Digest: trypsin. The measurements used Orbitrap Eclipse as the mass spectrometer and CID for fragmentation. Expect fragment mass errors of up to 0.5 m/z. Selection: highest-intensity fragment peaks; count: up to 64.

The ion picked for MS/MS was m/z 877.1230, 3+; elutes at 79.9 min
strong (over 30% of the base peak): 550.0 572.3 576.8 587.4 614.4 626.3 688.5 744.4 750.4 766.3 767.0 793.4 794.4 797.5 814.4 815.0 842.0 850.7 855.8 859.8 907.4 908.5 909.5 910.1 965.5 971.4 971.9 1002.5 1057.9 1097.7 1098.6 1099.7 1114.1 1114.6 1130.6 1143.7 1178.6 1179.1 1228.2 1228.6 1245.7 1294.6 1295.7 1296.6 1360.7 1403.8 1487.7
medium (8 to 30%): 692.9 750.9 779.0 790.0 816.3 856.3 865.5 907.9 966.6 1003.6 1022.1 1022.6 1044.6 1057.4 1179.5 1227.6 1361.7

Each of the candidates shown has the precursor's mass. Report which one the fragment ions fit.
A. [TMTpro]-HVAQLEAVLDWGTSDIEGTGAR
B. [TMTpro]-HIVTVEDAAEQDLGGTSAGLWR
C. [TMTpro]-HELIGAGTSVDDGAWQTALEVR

Candidate C, [TMTpro]-HELIGAGTSVDDGAWQTALEVR.

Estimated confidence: 99%
Marked peaks: [(587.4, "y5"), (688.5, "y6"), (692.9, "b11(2+)"), (750.4, "b12(2+)"), (779.0, "b13(2+)"), (797.5, "b4"), (814.4, "b14(2+)"), (816.3, "y7"), (907.4, "b15(2+)"), (971.4, "b16(2+)"), (1002.5, "y8"), (1003.6, "y8 13C"), (1022.1, "b17(2+)"), (1057.9, "b18(2+)"), (1114.1, "b19(2+)"), (1130.6, "y10"), (1178.6, "b20(2+)"), (1228.2, "b21(2+)"), (1245.7, "y11"), (1360.7, "y12"), (1361.7, "y12 13C")]